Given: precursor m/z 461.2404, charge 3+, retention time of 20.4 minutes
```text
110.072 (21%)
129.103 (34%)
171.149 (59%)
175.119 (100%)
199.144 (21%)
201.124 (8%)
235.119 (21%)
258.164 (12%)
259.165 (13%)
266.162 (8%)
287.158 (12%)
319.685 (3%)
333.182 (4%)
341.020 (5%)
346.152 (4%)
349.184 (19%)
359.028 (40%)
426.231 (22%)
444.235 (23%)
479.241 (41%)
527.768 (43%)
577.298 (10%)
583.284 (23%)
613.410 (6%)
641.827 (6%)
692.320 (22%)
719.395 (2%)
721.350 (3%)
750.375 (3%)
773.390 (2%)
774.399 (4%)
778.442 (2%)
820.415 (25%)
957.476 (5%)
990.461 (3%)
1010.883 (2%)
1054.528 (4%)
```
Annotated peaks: y1 175.119; y3 349.184; y5 577.298; y6 692.320; y7 820.415; y8 957.476; y8^2 479.241; y9 1054.528; y9^2 527.768; y11^2 641.827; b2 199.144; y10-H2O^2 583.284; a2 171.149; internal PH 235.119; internal HK 266.162; imm(H) 110.072
Hits: {"VVEPHKDLDSSR": "very high"}
PTMs: none
Elemental formula: C58H96N18O21
Calculated mass: 1380.6997 Da
Precursor error: -0.3 ppm
Cleavages seen: 9 of 11
Precursor neutral mass: 1380.699 Da
Order not fixed by the main ion series: L8-D9

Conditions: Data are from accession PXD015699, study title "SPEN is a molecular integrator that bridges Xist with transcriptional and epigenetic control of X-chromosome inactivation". Material from Mus musculus was analysed. Conditions of this sample: material: nuclear extract; extract: GFP-trap immunoprecipitate. Protease: trypsin. Data were collected with HCD fragmentation on Q Exactive HF-X.